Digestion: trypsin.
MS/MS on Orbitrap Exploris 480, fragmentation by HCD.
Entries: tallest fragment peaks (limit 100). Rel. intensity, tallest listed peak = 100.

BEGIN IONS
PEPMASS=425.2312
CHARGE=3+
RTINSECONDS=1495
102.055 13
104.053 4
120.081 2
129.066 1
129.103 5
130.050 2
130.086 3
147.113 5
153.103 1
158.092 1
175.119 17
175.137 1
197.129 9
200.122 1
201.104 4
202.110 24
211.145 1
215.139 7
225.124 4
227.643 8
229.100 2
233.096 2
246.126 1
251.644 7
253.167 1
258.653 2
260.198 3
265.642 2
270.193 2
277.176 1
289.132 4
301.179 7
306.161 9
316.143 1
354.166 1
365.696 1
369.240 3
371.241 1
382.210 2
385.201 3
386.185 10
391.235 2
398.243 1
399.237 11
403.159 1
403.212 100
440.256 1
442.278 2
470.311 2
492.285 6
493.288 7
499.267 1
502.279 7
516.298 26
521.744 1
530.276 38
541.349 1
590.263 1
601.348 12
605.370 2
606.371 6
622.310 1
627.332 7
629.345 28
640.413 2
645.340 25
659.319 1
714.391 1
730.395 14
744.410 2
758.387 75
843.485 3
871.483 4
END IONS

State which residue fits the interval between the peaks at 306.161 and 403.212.
A residue mass of 97.053, that of proline (P), matches the observed gap of 97.051.

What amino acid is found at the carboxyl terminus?
It is arginine (R).

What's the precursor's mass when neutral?
Multiplying (m/z − 1.00728) by 3 gives a neutral mass of 1272.672 Da.

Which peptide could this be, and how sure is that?
IREMVELPMR (firm, 99%)

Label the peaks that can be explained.
ion	m/z
y1	175.119
y2	306.161
y3	403.212
y3++	202.110
y4	516.298
y4++	258.653
y5	645.340
y6	744.410
b2	270.193
b3	399.237
b3++	200.122
b4	530.276
b4++	265.642
b5	629.345
b6	758.387
y1-NH3	158.092
y2-NH3	289.132
y3-H2O	385.201
y3-NH3	386.185
y4-NH3	499.267
y5-H2O	627.332
b2-NH3	253.167
b3-NH3	382.210
a3	371.241
a4	502.279
a5	601.348
a6	730.395
int(LP)	211.145
int(PM)	229.100
immonium E	102.055
immonium M	104.053

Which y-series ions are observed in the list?
y1, y2, y3, y4, y5 and y6.

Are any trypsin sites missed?
n = 1; after R2.

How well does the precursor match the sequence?
Calculated m/z: 425.2300; error: +2.8 ppm.

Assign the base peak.
m/z 403.212 is labelled y3, which refers to the last 3 residues (PMR), charge 1+.